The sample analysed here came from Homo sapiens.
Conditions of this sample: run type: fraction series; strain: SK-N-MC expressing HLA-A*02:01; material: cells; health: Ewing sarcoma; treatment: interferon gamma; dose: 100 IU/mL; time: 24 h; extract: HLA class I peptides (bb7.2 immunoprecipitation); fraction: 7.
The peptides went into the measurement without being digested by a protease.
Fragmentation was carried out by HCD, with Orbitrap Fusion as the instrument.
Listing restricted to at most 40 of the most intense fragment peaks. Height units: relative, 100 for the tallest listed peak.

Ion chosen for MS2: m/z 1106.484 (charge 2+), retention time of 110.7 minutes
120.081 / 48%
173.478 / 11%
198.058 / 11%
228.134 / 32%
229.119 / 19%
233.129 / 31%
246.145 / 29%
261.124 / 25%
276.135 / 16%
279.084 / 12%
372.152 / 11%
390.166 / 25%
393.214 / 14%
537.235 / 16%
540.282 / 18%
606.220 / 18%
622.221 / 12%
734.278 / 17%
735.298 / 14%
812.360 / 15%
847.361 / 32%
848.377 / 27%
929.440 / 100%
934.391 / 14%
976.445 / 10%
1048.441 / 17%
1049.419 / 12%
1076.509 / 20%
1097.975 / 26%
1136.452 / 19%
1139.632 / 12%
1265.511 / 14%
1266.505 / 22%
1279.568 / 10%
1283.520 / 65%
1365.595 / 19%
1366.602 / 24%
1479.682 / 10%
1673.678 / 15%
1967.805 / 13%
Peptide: SM(ox)QNEQLSDSFPYEFFQV (99%)
Mods: oxidation on M2
Formula: C99H138N22O34S
Calculated monoisotopic mass: 2210.9467 Da
Bond coverage: 10 of 17
Protein match: Proto-oncogene c-Rel (REL, Q04864)
Protein positions: 602-619
Protein's organism: Homo sapiens
Precursor neutral mass: 2210.953 Da
Order not shown by the fragments: S1-E5, P12-E14, Q17-V18
Fragment ions:
- 246.145: y2
- 393.214: y3
- 540.282: y4
- 929.440: y7
- 1076.509: y8
- 1365.595: y11
- 606.220: b5
- 734.278: b6
- 847.361: b7
- 934.391: b8
- 1049.419: b9
- 1136.452: b10
- 1283.520: b11
- 228.134: y2-H2O
- 229.119: y2-NH3
- 1265.511: b11-H2O
- 1266.505: b11-NH3
- 1097.975: precursor-NH3^2
- 233.129: internal-PY-CO
- 261.124: internal-PY
- 276.135: internal-FQ
- 372.152: internal-QNE
- 390.166: internal-PYE
- 537.235: internal-FPYE
- 812.360: internal-PYEFFQ
- 120.081: F immonium
- 1366.602: y11 13C